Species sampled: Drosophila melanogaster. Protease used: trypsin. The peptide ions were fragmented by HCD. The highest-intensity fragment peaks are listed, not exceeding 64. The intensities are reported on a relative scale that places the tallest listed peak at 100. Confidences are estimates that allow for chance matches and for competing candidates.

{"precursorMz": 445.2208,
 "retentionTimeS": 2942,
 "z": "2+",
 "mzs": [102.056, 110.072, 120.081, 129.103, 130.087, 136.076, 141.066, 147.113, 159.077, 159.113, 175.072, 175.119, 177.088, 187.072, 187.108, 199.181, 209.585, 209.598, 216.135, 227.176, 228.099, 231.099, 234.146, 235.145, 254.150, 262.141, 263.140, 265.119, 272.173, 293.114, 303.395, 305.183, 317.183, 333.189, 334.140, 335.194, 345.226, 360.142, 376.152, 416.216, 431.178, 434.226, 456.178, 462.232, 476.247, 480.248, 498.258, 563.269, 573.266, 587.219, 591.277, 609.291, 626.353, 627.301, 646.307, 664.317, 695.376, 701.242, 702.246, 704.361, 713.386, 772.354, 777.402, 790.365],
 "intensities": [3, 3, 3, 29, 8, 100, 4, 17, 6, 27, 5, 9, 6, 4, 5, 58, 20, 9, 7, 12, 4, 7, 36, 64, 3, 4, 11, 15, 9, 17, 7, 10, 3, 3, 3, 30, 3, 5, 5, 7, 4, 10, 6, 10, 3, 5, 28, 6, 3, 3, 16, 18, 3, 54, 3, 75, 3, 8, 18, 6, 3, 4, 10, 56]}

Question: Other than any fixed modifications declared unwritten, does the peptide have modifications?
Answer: None to report.

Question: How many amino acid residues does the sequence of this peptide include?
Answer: Residues: 7.

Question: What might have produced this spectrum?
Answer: VYEYTSK
ID confidence: 0.99

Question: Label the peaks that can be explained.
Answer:
102.056	immonium E
129.103	y1-H2O
130.087	y1-NH3
136.076	immonium Y
147.113	y1
216.135	y2-H2O
234.146	y2
235.145	a2
263.140	b2
265.119	internal-YT
293.114	internal-YE
317.183	y3-H2O
335.194	y3
456.178	internal-YEY
480.248	y4-H2O
498.258	y4
609.291	y5-H2O
627.301	y5
772.354	y6-H2O
790.365	y6

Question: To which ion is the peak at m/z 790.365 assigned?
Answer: m/z 790.365: y6, the last 6 residues (YEYTSK), charge 1+.

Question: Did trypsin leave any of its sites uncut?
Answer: Zero missed sites.